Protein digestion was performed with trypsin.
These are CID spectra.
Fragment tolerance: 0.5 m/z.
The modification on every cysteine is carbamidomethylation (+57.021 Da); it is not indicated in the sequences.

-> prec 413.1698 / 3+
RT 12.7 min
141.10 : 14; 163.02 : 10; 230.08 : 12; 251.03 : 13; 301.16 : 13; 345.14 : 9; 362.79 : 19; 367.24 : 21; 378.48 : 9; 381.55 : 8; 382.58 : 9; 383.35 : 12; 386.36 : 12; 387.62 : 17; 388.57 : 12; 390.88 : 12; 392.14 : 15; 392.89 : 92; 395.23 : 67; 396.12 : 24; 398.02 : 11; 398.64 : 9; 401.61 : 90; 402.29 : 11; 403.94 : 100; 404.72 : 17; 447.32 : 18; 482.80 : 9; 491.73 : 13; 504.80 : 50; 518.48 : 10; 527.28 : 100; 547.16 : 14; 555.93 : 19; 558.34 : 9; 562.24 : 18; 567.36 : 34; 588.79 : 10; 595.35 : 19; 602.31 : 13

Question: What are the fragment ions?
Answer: y7^2 (367.24) | y8^2 +C (447.32) | y9^2 +D (504.80) | y10^2 +D (562.24) | b2 +ND (230.08) | b3 +D (345.14) | b5 +CP (602.31) | b6^2 +C (381.55)

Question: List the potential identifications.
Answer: NDDCPCGSGKK
Match confidence: 98%

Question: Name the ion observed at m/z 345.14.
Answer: m/z 345.14 = b3; the first 3 residues (NDD), charge 1+.

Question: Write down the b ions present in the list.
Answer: b2, b3, b5 and b6.

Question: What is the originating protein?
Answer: Protein translocase subunit SecA 1 (secA1, A6QF62), residues 826 to 836.

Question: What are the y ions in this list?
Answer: y7, y8, y9 and y10.